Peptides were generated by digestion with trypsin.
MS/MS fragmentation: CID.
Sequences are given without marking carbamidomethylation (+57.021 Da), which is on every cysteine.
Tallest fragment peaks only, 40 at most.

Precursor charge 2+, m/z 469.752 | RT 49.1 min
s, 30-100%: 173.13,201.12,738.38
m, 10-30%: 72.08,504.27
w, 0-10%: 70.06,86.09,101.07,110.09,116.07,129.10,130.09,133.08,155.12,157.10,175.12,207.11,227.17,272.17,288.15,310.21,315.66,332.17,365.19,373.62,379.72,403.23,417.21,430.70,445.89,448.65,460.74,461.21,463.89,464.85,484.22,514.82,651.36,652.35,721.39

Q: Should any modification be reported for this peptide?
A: Modifications to report: none.

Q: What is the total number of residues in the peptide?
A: Residues: 8.

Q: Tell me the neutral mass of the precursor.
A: Subtract 1.00728 from the m/z and multiply the result by 2: 937.489 Da.

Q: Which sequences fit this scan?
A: TVSFTLDR - 0.98

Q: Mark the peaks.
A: Imm-V 72.08, Imm-L/I 86.09, a2 173.13, y1 175.12, b2 201.12, b3 288.15, y3 403.23, b4-H2O 417.21, prec-H2O²⁺ 460.74, y4 504.27, y5 651.36, y6 738.38

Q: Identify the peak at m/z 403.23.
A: At m/z 403.23: y3, corresponding to the last 3 residues (LDR), charge 1+.

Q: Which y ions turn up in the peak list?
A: y1, y3, y4, y5 and y6.

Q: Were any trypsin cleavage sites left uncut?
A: The peptide contains none.

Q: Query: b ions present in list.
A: b2 and b3.